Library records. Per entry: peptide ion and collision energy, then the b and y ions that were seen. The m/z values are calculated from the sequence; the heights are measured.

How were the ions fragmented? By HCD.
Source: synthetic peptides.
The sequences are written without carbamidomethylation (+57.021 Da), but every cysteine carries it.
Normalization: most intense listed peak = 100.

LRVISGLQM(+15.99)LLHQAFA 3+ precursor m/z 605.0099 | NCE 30
237.1234: 28 = y2
270.1924: 1 = b2
313.7029: 1 = b6 2+
370.2449: 7 = b7 2+
434.2742: 8 = b8 2+
482.3449: 5 = b4
507.7919: 15 = b9 2+
564.3339: 4 = b10 2+
569.3770: 3 = b5
573.2780: 6 = y5
626.3984: 28 = b6
686.3621: 4 = y6
689.4054: 21 = b12 2+
739.4825: 27 = b7
753.4347: 63 = b13 2+
788.9532: 100 = b14 2+
799.4461: 4 = y7
862.4874: 10 = b15 2+
867.5411: 9 = b8
946.4815: 5 = y8
1014.5765: 3 = b9
1127.6605: 3 = b10
1240.7446: 5 = b11

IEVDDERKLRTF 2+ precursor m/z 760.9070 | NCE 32
243.1339: 25 = b2
267.1339: 3 = y2
410.7612: 16 = y6 2+
423.2350: 5 = y3
457.2293: 2 = b4
475.2825: 100 = y7 2+
532.7960: 51 = y8 2+
536.3191: 4 = y4
549.7931: 1 = b9 2+
572.2562: 2 = b5
590.3094: 5 = y9 2+
627.8437: 20 = b10 2+
639.8437: 49 = y10 2+
664.4141: 8 = y5
678.3675: 9 = b11 2+
704.3650: 5 = y11 2+
820.5152: 2 = y6
857.4000: 3 = b7
949.5578: 1 = y7
985.4949: 2 = b8

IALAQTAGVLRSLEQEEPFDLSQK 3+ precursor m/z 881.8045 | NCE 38
147.1128: 16 = y1
185.1284: 100 = b2
275.1714: 11 = y2
298.2125: 28 = b3
362.2034: 40 = y3
369.2496: 5 = b4
417.7214: 1 = y7 2+
475.2875: 23 = y4
497.3082: 2 = b5
590.3144: 12 = y5
726.4145: 1 = b8
737.3828: 5 = y6
834.4356: 23 = y7
963.4782: 3 = y8
988.0102: 1 = y17 2+
1023.5287: 2 = y18 2+
1074.0526: 2 = y19 2+

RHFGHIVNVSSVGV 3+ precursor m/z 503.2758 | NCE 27
118.0863: 34 = y1
175.1077: 100 = y2
274.1761: 7 = y3
294.1673: 3 = b2
318.1617: 6 = b5 2+
361.2082: 1 = y4
374.7037: 9 = b6 2+
424.2379: 13 = b7 2+
441.2357: 1 = b3
481.2594: 69 = b8 2+
498.2572: 3 = b4
530.7936: 78 = b9 2+
574.3096: 36 = b10 2+
617.8256: 51 = b11 2+
635.3161: 9 = b5
667.3598: 9 = b12 2+
695.8705: 39 = b13 2+
748.4001: 9 = b6
847.4686: 12 = b7
961.5115: 1 = b8

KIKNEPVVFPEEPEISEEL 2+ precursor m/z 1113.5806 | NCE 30
132.1019: 9 = y1
242.1863: 5 = b2
261.1445: 9 = y2
370.2813: 7 = b3
390.1871: 3 = y3
477.2191: 9 = y4
484.3242: 4 = b4
590.3032: 8 = y5
613.3668: 29 = b5
641.3637: 3 = b11 2+
705.8850: 7 = b12 2+
710.4196: 4 = b6
754.4114: 3 = b13 2+
809.4880: 29 = b7
816.3986: 75 = y7
818.9327: 13 = b14 2+
875.4747: 10 = b15 2+
908.5564: 78 = b8
918.9907: 2 = b16 2+
945.4412: 6 = y8
983.5120: 4 = b17 2+
1049.5332: 3 = y18 2+
1055.6248: 100 = b9
1152.6776: 3 = b10
1171.5365: 43 = y10
1281.7201: 8 = b11
1318.6049: 10 = y11
1410.7627: 15 = b12

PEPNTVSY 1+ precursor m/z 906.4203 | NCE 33
182.0812: 2 = y1
227.1026: 45 = b2
269.1132: 21 = y2
324.1554: 11 = b3
438.1983: 22 = b4
469.2293: 5 = y4
539.2460: 28 = b5
583.2722: 2 = y5
638.3144: 20 = b6
680.3250: 100 = y6
725.3464: 7 = b7
809.3676: 4 = y7